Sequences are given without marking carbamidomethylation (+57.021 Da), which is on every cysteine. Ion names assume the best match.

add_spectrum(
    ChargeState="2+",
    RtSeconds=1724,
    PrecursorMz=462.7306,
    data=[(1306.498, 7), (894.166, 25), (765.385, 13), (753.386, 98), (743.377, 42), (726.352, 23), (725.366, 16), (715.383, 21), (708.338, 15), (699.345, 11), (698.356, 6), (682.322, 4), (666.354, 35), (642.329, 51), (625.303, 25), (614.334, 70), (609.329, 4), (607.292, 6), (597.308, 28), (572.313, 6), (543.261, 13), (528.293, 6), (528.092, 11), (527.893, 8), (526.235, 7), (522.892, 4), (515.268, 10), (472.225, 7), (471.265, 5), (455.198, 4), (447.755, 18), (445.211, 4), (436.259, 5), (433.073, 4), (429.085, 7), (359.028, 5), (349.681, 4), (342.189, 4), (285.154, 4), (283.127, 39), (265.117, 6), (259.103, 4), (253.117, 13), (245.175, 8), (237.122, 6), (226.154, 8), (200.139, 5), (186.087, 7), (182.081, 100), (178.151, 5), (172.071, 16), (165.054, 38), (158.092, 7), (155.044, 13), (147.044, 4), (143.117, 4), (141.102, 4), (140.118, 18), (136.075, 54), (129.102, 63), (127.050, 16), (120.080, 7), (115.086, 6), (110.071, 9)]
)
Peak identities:
182.081: y1 +Y
283.127: y2 +T
609.329: y5 +RAV
666.354: y6 +G
753.386: y7 +S
172.071: b2 +GN
259.103: b3 +S
472.225: b5 +GR
543.261: b6 +A
642.329: b7 +V
743.377: b8 +T
265.117: y2-H2O
155.044: b2-NH3
455.198: b5-NH3
526.235: b6-NH3
625.303: b7-NH3
725.366: b8-H2O
726.352: b8-NH3
515.268: a6
614.334: a7
715.383: a8
136.075: imm. Y
Sequence: GNSGRAVTY
Confidence: very strong, 99%
Mods: none
Error: +0.6 ppm
Backbone bonds with an ion: 7 of 8
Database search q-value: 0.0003
Residues whose order the peaks leave open: G1-N2

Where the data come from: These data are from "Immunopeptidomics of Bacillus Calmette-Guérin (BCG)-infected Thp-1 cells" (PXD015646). Recorded for this sample: organism: Homo sapiens infected with Mycobacterium bovis BCG; strain: THP-1; material: macrophage-like cells (PMA-differentiated); treatment: infection with BCG-GFP; extract: HLA class I-bound peptides (W6/32 immunoprecipitation); fraction: pooled odd HPLC fractions. The analysis was done without digesting the sample with a protease. MS instrument: Orbitrap Fusion Lumos.